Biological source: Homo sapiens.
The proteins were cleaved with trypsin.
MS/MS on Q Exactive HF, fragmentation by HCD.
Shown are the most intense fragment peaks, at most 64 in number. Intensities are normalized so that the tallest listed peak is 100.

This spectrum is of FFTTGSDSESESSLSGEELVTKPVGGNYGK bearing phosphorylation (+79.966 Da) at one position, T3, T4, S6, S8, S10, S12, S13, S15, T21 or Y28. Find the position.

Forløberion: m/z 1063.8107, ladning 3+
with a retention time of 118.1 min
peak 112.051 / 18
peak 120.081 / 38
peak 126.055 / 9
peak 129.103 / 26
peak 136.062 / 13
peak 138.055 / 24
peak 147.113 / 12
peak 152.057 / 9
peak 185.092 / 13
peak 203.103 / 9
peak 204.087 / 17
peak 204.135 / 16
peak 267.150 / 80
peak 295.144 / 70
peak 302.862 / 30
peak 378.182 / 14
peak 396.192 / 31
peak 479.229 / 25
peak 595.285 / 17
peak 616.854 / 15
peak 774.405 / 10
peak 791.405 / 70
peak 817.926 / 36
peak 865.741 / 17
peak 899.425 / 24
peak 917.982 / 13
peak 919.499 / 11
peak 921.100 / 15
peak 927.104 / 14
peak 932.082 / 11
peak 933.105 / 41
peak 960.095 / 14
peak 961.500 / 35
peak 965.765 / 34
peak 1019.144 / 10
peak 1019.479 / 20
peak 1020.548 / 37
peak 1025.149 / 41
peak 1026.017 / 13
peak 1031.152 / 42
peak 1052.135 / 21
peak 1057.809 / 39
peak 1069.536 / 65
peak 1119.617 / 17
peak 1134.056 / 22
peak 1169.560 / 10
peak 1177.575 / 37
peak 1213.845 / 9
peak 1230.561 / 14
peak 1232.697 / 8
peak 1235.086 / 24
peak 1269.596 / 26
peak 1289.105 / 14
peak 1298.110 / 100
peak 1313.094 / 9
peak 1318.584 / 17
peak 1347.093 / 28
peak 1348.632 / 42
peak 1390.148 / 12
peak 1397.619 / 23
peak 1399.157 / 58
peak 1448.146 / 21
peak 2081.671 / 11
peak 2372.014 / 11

S6 is the modified position, so the peptide reads FFTTGS(ph)DSESESSLSGEELVTKPVGGNYGK. The fragment evidence, y25^2+ at 1318.584 and y26^2+ at 1347.093, agrees with S6 but not with T4. Localization to S6 is in line with y23^2+ at 1177.575 and y24^2+ at 1235.086; localization to S8 is not. Localization to S6 is in line with b3 at 396.192, y26^2+ at 1347.093 and y27^2+ at 1397.619; localization to T3 is not.

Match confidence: good
Ion assignments:
- 120.081: immonium F
- 129.103: y1-H2O
- 147.113: y1
- 185.092: int. TT-H2O
- 203.103: int. TT
- 204.135: y2
- 267.150: a2
- 295.144: b2
- 378.182: b3-H2O
- 396.192: b3
- 479.229: b4-H2O
- 595.285: y6
- 616.854: y12^2+
- 774.405: y15^2+
- 791.405: y8
- 817.926: y16^2+
- 917.982: y18^2+
- 919.499: y9
- 932.082: y27^3+
- 961.500: y19^2+
- 965.765: y28^3+
- 1020.548: y10
- 1026.017: y20^2+
- 1031.152: p-H3PO4^3+
- 1057.809: p-H2O^3+
- 1069.536: y21^2+
- 1119.617: y11
- 1134.056: y22^2+
- 1177.575: y23^2+
- 1232.697: y12
- 1235.086: y24^2+
- 1269.596: y25-H3PO4^2+
- 1298.110: y26-H3PO4^2+
- 1318.584: y25^2+
- 1347.093: y26^2+
- 1348.632: y27-H3PO4^2+
- 1397.619: y27^2+
- 1399.157: y28-H3PO4^2+
- 1448.146: y28^2+